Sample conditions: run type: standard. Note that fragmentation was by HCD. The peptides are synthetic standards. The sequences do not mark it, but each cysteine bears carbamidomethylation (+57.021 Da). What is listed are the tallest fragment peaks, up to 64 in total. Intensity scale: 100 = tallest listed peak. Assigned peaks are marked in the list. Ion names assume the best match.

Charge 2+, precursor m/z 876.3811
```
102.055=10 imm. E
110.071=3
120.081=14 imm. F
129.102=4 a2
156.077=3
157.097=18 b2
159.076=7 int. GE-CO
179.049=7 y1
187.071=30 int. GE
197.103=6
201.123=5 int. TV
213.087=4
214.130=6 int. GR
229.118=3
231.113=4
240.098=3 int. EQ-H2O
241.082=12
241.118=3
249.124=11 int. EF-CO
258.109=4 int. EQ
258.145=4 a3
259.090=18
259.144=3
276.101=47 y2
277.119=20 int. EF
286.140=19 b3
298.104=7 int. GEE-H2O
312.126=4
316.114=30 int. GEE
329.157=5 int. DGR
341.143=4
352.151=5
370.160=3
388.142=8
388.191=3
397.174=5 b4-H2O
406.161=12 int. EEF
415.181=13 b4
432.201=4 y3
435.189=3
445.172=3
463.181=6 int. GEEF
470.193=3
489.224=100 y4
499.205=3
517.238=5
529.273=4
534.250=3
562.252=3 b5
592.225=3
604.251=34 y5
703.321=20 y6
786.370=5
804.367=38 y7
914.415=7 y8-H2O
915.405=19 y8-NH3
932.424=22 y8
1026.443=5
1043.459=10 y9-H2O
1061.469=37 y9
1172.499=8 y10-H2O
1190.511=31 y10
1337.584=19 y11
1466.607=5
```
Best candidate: VGEEFEEQTVDGRPC (secure)
Modified residues: only the fixed ones
Molecular formula: C72H110N20O29S
Calculated mass: 1750.7468 Da
Error: +0.5 ppm
Precursor neutral mass: 1750.748 Da